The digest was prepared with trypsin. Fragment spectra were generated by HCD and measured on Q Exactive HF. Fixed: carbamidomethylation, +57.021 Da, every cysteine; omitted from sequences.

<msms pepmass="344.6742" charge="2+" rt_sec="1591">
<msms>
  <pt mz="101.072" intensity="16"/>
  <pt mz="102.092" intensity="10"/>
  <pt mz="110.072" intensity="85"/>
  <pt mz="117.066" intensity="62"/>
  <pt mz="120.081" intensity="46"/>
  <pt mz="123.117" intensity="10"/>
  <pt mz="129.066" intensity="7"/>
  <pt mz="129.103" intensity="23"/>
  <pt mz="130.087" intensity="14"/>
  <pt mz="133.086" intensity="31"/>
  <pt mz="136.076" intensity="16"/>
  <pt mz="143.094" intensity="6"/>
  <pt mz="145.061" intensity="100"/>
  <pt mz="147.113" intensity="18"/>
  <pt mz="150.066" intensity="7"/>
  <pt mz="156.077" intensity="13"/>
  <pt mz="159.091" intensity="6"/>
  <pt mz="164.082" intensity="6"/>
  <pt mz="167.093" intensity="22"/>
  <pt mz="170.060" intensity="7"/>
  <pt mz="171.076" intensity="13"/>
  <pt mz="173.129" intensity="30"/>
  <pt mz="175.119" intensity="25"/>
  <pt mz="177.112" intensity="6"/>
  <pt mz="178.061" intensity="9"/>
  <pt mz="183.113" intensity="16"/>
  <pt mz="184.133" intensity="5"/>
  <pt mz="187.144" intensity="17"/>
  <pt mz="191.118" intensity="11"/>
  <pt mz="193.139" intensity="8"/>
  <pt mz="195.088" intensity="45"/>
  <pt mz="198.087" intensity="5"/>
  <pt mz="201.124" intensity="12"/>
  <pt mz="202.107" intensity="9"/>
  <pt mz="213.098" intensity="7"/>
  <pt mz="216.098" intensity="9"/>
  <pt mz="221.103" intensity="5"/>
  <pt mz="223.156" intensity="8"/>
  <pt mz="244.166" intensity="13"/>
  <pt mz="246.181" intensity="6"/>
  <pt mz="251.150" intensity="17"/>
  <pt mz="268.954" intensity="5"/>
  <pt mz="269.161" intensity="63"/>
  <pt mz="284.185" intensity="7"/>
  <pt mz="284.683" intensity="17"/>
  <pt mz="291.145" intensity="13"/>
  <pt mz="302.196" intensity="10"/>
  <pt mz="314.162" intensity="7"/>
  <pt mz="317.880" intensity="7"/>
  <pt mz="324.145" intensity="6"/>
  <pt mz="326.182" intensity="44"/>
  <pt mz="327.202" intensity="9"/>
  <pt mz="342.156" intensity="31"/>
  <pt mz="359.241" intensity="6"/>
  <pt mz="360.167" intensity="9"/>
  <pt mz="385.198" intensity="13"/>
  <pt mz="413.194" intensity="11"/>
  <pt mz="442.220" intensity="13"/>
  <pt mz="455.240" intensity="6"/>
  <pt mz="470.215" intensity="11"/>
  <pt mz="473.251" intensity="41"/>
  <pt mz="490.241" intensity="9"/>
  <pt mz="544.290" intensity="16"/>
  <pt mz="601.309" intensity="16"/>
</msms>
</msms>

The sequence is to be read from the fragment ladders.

The precursor, m/z 344.6742 with charge state 2+, has neutral mass 687.334 Da.

Start at 19.018 (water plus a proton) and follow the y series from the C-terminus:
y2 269.161: +250.143 = tentatively H + L/I, order unknown
y3 326.182: +57.021 = G
y4 473.251: +147.069 = F
y5 544.290: +71.039 = A
y6 601.309: +57.019 = G
Interval from the last y ion to the full peptide (MH+): 87.03 = S

b series, read from the N-terminus, starting from a proton (1.007):
b2 145.061: +144.054 = tentatively G + S, order unknown
b3 216.098: +71.037 = A

These singly charged ions give only part of the sequence: SGAFG[250.143 Da].

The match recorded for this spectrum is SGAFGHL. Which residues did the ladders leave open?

HL accounts for the 250.143 gap (calc. 250.143).
Whole peptide: calculated 687.334 Da, measured 687.334.

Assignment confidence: 98%
Ion assignments: y(2)+ (269.161); y(3)+ (326.182); y(4)+ (473.251); y(5)+ (544.290); y(6)+ (601.309); b(2)+ (145.061); b(3)+ (216.098); y(2)-H2O+ (251.150); y(4)-H2O+ (455.240); b(3)-H2O+ (198.087); a(2)+ (117.066); GA-CO internal (101.072); GA internal (129.066); GH-CO internal (167.093); GH internal (195.088); FGH internal (342.156); AFGH internal (413.194); immonium H (110.072); immonium F (120.081)